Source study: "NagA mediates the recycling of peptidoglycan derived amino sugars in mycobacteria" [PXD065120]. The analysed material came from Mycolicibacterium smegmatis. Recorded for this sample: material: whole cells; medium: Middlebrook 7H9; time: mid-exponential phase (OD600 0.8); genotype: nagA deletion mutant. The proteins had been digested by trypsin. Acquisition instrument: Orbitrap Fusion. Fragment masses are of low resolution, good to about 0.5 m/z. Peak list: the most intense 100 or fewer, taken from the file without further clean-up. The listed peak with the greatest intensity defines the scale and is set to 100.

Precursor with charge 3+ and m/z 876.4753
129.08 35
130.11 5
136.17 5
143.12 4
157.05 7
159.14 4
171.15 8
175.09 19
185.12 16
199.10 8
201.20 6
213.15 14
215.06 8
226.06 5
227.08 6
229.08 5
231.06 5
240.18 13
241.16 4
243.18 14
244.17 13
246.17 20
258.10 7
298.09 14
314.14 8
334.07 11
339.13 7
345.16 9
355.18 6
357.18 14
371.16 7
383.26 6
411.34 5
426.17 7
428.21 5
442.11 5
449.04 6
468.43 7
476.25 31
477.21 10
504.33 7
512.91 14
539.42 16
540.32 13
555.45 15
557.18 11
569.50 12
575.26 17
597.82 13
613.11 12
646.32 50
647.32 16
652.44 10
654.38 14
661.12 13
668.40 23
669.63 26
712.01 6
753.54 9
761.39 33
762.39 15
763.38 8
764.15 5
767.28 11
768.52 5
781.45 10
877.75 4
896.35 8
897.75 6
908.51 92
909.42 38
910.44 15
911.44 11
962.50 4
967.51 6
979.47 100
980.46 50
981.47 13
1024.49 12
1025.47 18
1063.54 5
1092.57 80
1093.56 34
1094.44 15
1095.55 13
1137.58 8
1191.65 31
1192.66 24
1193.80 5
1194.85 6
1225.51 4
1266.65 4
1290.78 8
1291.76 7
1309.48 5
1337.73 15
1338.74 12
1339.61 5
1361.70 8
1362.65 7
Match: LEKPEAIENLEAVVLAFDAVMVAR [confident]
Elemental formula: C118H195N29O36S | Mass error: +0.0 ppm | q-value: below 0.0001 | Taxon: Mycolicibacterium smegmatis | Stretches of unproven order: L1-E2, P4-A6, E8-N9
Labelled peaks: 157.05 is y1-H2O, 175.09 is y1, 215.06 is a2, 229.08 is y2-NH3, 243.18 is b2, 246.17 is y2, 345.16 is y3, 371.16 is b3, 476.25 is y4, 477.21 is y4 M+1, 512.91 is b9^2+, 569.50 is b10^2+, 575.26 is y5, 646.32 is y6, 647.32 is y6 M+1, 668.40 is b6, 669.63 is b12^2+, 761.39 is y7, 762.39 is y7 M+1, 781.45 is b7, 908.51 is y8, 909.42 is y8 M+1, 962.50 is y9-NH3, 979.47 is y9, 980.46 is y9 M+1, 1024.49 is b9, 1092.57 is y10, 1093.56 is y10 M+1, 1137.58 is b10, 1191.65 is y11, 1192.66 is y11 M+1, 1266.65 is b11, 1290.78 is y12, 1291.76 is y12 M+1, 1337.73 is b12, 1338.74 is b12 M+1, 1361.70 is y13, 1362.65 is y13 M+1